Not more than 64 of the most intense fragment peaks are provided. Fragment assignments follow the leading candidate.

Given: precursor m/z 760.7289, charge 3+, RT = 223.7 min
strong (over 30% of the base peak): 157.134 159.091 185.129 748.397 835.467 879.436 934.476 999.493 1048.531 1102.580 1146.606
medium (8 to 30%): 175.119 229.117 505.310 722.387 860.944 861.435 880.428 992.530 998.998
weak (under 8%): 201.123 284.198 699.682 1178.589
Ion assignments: 175.119: y1, 505.310: y4, 748.397: y6, 879.436: y7, 992.530: y8, 1178.589: y9, 860.944: y14^2, 934.476: y15^2, 998.998: y16^2, 1048.531: y17^2, 185.129: b2, 284.198: b3, 1102.580: b10, 861.435: y7-H2O, 157.134: a2, 201.123: int(VE-CO), 229.117: int(VE), 159.091: imm(W), 999.493: y16^2 13C
Putative peptide: AIVEFKEGLDWLMNETTKR (very strong)
Error: +1.3 ppm; Bond coverage: 10 of 18; Order taken from the database: A1-I2, K6-D10, N14-E15, T16-K18

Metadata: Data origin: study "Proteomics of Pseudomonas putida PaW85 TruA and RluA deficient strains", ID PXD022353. Organism(s): Pseudomonas putida KT2440. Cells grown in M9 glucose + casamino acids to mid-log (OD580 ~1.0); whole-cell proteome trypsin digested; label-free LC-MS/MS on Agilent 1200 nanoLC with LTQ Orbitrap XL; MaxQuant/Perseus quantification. Proteolysis: trypsin. Spectrometer: LTQ Orbitrap XL.